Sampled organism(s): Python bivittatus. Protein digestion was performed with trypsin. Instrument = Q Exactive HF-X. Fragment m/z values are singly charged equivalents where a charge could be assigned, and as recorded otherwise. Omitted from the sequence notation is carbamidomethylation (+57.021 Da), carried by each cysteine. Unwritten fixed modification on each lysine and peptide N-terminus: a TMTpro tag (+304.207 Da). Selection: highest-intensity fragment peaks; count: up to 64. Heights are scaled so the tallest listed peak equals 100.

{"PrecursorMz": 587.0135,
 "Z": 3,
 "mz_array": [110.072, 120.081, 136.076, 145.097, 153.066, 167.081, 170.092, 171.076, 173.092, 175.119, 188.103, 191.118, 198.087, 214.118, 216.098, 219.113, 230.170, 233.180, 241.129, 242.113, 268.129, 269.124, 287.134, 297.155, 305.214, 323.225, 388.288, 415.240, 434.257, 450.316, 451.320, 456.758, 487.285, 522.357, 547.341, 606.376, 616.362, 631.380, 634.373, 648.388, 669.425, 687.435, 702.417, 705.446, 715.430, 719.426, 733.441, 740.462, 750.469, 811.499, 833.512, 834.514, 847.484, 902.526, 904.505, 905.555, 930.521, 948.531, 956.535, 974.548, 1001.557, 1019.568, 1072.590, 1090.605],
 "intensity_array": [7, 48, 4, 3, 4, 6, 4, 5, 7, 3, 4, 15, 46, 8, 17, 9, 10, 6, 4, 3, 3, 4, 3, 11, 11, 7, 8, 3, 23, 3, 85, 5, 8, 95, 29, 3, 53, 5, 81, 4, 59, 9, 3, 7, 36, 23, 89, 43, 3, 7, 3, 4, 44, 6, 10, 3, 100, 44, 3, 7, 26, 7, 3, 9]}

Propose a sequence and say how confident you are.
{"ELSVNTAAFAK": "high, 99%"}

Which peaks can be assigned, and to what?
120.081: imm F; 145.097: internal TA-CO; 173.092: internal TA; 188.103: internal NT-CO; 191.118: internal AF-CO; 198.087: internal NT-H2O; 214.118: internal VN; 216.098: internal NT; 219.113: internal AF; 269.124: internal NTA-H2O; 287.134: internal NTA; 305.214: cleaved tag; 434.257: b1+; 451.320: y1+; 522.357: y2+; 547.341: b2+; 606.376: a3+; 616.362: b3-H2O+; 634.373: b3+; 669.425: y3+; 705.446: a4+; 715.430: b4-H2O+; 733.441: b4+; 740.462: y4+; 811.499: y5+; 847.484: b5+; 930.521: b6-H2O+; 948.531: b6+; 1001.557: b7-H2O+; 1019.568: b7+; 1072.590: b8-H2O+; 1090.605: b8+

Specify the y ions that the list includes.
y1, y2, y3, y4 and y5.